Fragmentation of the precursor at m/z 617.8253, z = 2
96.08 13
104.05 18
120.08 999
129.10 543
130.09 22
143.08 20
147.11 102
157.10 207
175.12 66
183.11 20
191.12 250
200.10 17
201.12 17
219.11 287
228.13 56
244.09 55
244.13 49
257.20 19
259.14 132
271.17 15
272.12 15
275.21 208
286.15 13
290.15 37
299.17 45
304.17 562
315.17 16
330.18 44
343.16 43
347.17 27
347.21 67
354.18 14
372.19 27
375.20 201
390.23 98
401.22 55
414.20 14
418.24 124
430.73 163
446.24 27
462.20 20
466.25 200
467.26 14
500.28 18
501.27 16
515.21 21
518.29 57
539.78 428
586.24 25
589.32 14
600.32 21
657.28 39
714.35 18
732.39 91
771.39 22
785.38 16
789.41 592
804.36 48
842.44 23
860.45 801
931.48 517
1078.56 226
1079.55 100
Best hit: GVFAAGDVQDKK
Confidence in the match: 99%
PTMs: none | Formula: C54H87N15O18 | Matched intensity: 90% | Cleavages seen: 10 of 11 | Termini: one end was not made by the enzyme | Residues whose order the peaks leave open: D7-V8
Fragment annotation: 147.11 y1 | 275.21 y2 | 390.23 y3 | 518.29 y4 | 732.39 y6 | 789.41 y7 | 860.45 y8 | 430.73 y8^2 | 931.48 y9 | 466.25 y9^2 | 1078.56 y10 | 539.78 y10^2 | 589.32 y11^2 | 157.10 b2 | 304.17 b3 | 375.20 b4 | 446.24 b5 | 130.09 y1-NH3 | 257.20 y2-H2O | 500.28 y4-H2O | 501.27 y4-NH3 | 771.39 y7-H2O | 842.44 y8-H2O | 286.15 b3-H2O | 129.10 a2 | 347.21 a4 | 418.24 a5 | 143.08 int. AA | 191.12 int. FA-CO | 200.10 int. AAG | 219.11 int. FA | 228.13 int. VQ | 244.09 int. QD | 244.13 int. DK | 272.12 int. GDV | 290.15 int. FAA | 343.16 int. DVQ | 347.17 int. FAAG | 372.19 int. QDK | 120.08 Imm-F

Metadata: Peptides were produced with trypsin as the protease. What were the spectra measured on? Q Exactive HF.